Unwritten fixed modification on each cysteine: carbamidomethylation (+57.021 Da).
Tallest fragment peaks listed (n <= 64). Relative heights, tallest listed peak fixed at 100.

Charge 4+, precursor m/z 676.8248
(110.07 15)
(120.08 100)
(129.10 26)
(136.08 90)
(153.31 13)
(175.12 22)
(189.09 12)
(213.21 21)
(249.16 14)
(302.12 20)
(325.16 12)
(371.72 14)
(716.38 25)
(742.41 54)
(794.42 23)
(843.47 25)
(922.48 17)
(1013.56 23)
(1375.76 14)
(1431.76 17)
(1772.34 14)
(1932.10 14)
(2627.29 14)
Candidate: STEECLSYFGVSETTGLTPDQVKR
Confidence: fairly high
Modifications: only the fixed ones
Matched intensity: 68%
Bonds covered: 7 of 23
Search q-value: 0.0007
Protein: Sarcoplasmic/endoplasmic reticulum calcium ATPase 1 (Atp2a1, Q8R429)
Residues: 8-31
Protein's organism: Mus musculus
Observed mass: 2703.270 Da
Fragment matches:
(110.07 15) "n/a"
(120.08 100) "immonium F"
(129.10 26) "n/a"
(136.08 90) "immonium Y"
(153.31 13) "n/a"
(175.12 22) "y1"
(189.09 12) "b2"
(213.21 21) "n/a"
(249.16 14) "n/a"
(302.12 20) "n/a"
(325.16 12) "n/a"
(371.72 14) "y6 2+"
(716.38 25) "y13 2+"
(742.41 54) "y6"
(794.42 23) "y15 2+"
(843.47 25) "y7"
(922.48 17) "n/a"
(1013.56 23) "y9"
(1375.76 14) "n/a"
(1431.76 17) "y13"
(1772.34 14) "n/a"
(1932.10 14) "n/a"
(2627.29 14) "n/a"

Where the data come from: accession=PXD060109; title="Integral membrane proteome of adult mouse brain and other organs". Taxonomy: Mus musculus. Sample conditions: genotype: wild type; material: skeletal muscle; extract: integral membrane fraction (carbonate-extracted); time: adult. Digested with trypsin.